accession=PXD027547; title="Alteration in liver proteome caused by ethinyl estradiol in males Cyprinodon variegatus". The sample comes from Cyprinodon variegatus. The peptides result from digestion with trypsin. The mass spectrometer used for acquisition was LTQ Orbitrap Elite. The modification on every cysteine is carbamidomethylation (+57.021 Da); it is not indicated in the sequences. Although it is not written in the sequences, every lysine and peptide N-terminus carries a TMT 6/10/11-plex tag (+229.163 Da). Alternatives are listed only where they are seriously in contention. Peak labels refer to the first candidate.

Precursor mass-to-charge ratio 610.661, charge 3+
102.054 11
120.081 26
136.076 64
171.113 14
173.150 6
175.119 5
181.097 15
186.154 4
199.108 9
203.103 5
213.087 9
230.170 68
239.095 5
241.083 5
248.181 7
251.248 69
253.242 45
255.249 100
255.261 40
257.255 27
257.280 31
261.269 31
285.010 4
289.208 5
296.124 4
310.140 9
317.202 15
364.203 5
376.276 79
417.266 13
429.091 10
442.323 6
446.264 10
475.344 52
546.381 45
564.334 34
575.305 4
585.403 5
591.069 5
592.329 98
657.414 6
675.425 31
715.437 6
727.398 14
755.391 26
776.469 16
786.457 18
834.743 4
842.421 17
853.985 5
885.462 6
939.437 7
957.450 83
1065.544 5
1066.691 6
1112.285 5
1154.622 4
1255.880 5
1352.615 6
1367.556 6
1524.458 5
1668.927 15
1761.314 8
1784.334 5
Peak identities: y1 +K at 376.276; y2 +V at 475.344; y3 +A at 546.381; y4 +E at 675.425; y5 +T at 776.469; b1 +S at 317.202; b3 +QF at 592.329; b4 +Y at 755.391; b5 +S at 842.421; b6 +D at 957.450; y4-H2O at 657.414; b3-NH3 at 575.305; b6-H2O at 939.437; a1 at 289.208; a2 at 417.266; a3 at 564.334; a4 at 727.398; AV internal at 171.113; PT-H2O internal at 181.097; PT internal at 199.108; DP internal at 213.087; E immonium at 102.054; F immonium at 120.081; Y immonium at 136.076; tag ion at 230.170
Putative IDs: {"SQFYSDPTEAVK": "99%"}
PTMs: only the fixed ones; Calculated monoisotopic mass: 1828.9613 Da; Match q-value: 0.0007; Measured neutral mass: 1828.961 Da